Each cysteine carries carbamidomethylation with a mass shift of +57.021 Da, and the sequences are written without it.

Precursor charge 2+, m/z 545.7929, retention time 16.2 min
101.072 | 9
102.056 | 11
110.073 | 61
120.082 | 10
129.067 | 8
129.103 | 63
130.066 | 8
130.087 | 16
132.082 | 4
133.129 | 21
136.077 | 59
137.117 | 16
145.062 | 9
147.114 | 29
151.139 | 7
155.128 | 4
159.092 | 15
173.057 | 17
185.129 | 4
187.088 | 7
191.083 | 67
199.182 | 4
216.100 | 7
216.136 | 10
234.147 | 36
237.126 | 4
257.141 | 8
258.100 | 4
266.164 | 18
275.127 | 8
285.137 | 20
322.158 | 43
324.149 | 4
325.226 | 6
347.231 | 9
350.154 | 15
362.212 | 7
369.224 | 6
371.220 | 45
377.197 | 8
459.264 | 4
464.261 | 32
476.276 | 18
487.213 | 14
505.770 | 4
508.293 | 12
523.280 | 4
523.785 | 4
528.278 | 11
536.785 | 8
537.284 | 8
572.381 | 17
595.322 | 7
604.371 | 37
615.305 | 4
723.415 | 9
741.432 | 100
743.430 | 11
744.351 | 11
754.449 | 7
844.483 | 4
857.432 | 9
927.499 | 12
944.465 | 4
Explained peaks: 102.056 imm(E), 110.073 imm(H), 129.103 y1-18, 130.087 y1-17, 136.077 imm(Y), 147.114 y1, 159.092 imm(W), 216.136 y2-18, 234.147 y2, 266.164 int(HK), 322.158 a2, 324.149 int(WH), 347.231 y3, 350.154 b2, 362.212 y6-18^2, 371.220 y6^2, 464.261 y7^2, 476.276 y4, 487.213 b3, 508.293 int(HKEI), 536.785 parent-18^2, 537.284 parent-17^2, 604.371 y5, 615.305 b4, 723.415 y6-18, 741.432 y6, 744.351 b5, 857.432 b6, 944.465 b7
Rank 1: YWHKEISK 99%
Mods: none
Formula: C52H75N13O13
Monoisotopic mass: 1089.5607 Da
Precursor mass error: +9.6 ppm
Bonds covered: 7 of 7
Source protein: Structural maintenance of chromosomes protein 4 (SMC4, Q9NTJ3)
Residues: 1034-1041
Taxon: Homo sapiens
Neutral mass: 1089.571 Da
Residues the ladder does not order: none

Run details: The biological source of the sample is Homo sapiens. Conditions of this sample: extract: whole proteome; method: triplex SILAC (light/medium/heavy), basic reversed-phase fractionation, Q Exactive; silac mix: light lenalidomide 1 uM, medium lenalidomide 10 uM, heavy DMSO; fraction: 01. Proteins were subjected to digestion with trypsin. Method used for fragmentation: HCD.